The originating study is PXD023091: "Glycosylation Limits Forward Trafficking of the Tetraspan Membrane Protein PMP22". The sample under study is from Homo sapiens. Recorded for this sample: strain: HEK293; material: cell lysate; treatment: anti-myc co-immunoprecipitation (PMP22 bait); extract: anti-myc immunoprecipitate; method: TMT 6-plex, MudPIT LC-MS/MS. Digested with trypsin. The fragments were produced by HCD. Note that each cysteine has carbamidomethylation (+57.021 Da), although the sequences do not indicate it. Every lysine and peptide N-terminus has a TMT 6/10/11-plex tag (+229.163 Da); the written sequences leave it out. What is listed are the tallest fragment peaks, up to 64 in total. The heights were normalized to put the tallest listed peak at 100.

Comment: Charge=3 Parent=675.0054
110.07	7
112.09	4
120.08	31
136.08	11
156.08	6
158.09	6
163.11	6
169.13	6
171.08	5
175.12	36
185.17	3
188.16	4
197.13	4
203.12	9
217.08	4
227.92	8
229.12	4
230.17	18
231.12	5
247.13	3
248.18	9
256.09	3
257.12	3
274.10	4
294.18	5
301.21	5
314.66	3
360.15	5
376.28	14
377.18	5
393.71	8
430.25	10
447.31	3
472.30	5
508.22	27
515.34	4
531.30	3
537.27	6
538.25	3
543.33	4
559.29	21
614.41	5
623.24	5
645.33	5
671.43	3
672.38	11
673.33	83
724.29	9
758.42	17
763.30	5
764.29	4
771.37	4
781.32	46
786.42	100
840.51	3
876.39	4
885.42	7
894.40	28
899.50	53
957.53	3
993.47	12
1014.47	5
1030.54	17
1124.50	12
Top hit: AEENLLMVLGTDMSDR 99%
Elemental formula: C81[13C]4H144N21[15N]O30S2; Error: -1.0 ppm; Intensity explained: 72%; Bonds covered: 14 of 15; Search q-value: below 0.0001; Protein match: Conserved oligomeric Golgi complex subunit 4 (COG4, Q9H9E3); Precursor neutral mass: 2021.994 Da; Residues whose order the peaks leave open: S14-D15
Fragment matches: 175.12 is y1+; 377.18 is y3+; 508.22 is y4+; 623.24 is y5+; 724.29 is y6+; 781.32 is y7+; 894.40 is y8+; 993.47 is y9+; 1124.50 is y10+; 301.21 is b1+; 430.25 is b2+; 559.29 is b3+; 673.33 is b4+; 786.42 is b5+; 899.50 is b6+; 1030.54 is b7+; 158.09 is y1-NH3+; 360.15 is y3-NH3+; 763.30 is y7-H2O+; 764.29 is y7-NH3+; 876.39 is y8-H2O+; 531.30 is a3+; 758.42 is a5+; 203.12 is internal-MV-CO; 217.08 is internal-TD; 231.12 is internal-MV; 256.09 is internal-GTD-H2O; 274.10 is internal-GTD; 112.09 is imm R-NH3; 230.17 is intact tag